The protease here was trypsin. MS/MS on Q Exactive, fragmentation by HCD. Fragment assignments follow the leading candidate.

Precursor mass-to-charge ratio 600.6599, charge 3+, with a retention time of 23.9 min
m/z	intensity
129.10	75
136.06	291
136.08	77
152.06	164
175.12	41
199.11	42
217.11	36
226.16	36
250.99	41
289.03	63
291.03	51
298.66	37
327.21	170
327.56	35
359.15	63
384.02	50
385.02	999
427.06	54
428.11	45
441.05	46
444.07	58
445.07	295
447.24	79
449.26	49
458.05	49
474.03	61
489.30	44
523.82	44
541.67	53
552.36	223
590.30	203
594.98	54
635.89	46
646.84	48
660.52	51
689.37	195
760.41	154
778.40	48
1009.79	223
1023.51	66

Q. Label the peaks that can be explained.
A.
552.36 b5
590.30 y4
689.37 y5
327.21 b3
760.41 y6
447.24 b8(2+)
594.98 precursor-17(3+)
175.12 y1

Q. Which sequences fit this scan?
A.
- RGIPKPEDFAVWQTR [0.99]

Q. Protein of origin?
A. Alpha2 macroglobulin domain-containing extracellular protein (CCNA_03686, A0A0H3CDR9), residues 98 to 112.

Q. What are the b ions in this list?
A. b3, b5 and b8.

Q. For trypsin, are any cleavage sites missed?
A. Count: 1. Location: after R1.